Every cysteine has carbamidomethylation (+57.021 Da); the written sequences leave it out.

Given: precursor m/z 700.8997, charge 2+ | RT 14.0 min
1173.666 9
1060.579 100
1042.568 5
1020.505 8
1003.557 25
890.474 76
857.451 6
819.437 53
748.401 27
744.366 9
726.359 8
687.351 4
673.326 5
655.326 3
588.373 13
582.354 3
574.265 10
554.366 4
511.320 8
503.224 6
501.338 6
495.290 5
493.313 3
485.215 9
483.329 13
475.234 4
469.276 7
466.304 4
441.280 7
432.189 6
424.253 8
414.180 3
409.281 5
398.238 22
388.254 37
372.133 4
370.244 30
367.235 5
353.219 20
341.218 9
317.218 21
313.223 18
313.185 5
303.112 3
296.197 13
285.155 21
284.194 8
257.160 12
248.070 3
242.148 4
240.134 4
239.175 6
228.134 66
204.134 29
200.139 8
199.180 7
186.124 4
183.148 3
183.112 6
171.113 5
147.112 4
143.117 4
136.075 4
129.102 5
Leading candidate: GGLIGLAACSIALGK (0.99)
Calculated mass: 1399.7857 Da
Precursor mass error: -0.6 ppm
Share of listed intensity explained: 74%
Bond coverage: 12 of 14
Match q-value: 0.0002
Order not fixed by the main ion series: G1-L3
Labelled peaks:
147.112  y1
204.134  y2
317.218  y3
388.254  y4
501.338  y5
588.373  y6
748.401  y7
819.437  y8
890.474  y9
1003.557  y10
1060.579  y11
1173.666  y12
228.134  b3
341.218  b4
398.238  b5
511.320  b6
582.354  b7
129.102  y1-H2O
186.124  y2-H2O
370.244  y4-H2O
1042.568  y11-H2O
493.313  b6-H2O
200.139  a3
313.223  a4
483.329  a6
554.366  a7
143.117  internal-GL-CO
171.113  internal-GL
242.148  internal-GLA
248.070  internal-CS
284.194  internal-GLI
303.112  internal-AAC
313.185  internal-GLAA
432.189  internal-ACSI

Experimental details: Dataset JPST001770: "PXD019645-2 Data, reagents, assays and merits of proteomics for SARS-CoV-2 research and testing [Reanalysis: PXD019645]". Enzyme: trypsin. Spectrometer: Orbitrap Fusion Lumos.